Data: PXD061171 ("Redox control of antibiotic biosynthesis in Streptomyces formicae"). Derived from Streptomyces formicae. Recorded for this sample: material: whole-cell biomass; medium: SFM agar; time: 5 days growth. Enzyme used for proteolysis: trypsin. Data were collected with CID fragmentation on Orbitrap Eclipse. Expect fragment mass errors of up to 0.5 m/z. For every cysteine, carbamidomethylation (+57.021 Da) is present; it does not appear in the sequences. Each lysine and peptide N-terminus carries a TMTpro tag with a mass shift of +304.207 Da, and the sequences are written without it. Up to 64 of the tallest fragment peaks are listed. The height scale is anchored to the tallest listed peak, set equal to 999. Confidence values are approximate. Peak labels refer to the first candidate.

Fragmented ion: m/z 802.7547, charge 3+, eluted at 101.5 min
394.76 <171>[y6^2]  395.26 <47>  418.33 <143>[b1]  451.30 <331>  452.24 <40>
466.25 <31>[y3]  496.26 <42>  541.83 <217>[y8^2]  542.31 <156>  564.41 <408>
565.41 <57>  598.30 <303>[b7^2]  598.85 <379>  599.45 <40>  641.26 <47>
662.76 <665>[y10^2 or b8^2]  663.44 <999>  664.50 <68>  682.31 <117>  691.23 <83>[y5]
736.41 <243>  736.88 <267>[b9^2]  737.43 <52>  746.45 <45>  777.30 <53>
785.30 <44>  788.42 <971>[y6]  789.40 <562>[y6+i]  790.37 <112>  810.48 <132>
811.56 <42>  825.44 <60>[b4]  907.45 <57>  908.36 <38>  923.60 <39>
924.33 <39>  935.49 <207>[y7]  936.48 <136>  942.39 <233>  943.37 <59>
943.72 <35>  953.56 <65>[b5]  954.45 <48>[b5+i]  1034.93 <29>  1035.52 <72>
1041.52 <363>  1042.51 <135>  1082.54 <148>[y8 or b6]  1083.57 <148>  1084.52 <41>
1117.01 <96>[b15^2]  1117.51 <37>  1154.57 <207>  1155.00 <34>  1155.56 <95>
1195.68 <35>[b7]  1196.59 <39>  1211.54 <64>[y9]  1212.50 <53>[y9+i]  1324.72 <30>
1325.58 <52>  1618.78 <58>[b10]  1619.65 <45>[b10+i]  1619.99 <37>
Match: LPFYQEIEFFPPQQYR 0.99
Modified residues: only the fixed ones
Molecular formula: C111[13C]7H165N23[15N]2O29
Mass error: +1.7 ppm
Protein match: Putative sporulation-control protein (KY5_1696, A0A291Q5K7)
Residues: 176-191
Protein's organism: Streptomyces formicae
Order not shown by the fragments: P2-Y4, E6-I7, P12-Q13, Q14-Y15